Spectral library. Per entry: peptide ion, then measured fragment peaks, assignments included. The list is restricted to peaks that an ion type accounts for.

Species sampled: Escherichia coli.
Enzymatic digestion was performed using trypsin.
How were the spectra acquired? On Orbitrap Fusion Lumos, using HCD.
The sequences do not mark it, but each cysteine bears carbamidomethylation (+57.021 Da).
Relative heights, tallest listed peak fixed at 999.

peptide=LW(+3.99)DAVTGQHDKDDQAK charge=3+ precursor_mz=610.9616
159.077 21 TG internal
218.151 25 y2
304.167 216 b2
401.184 52 b3-H2O
419.194 32 b3
461.238 33 y4
472.221 45 b4-H2O
571.268 49 y10²⁺
604.958 358 prec-H2O³⁺
621.792 330 y11²⁺
671.326 211 y12²⁺
706.845 309 y13²⁺
764.359 999 y14²⁺
850.391 55 y15-H2O²⁺
850.887 84 y15-NH3²⁺
859.396 187 y15²⁺
859.898 226 y15²⁺+i
956.447 41 y8
1242.572 25 y11
Chance of being right: 0.90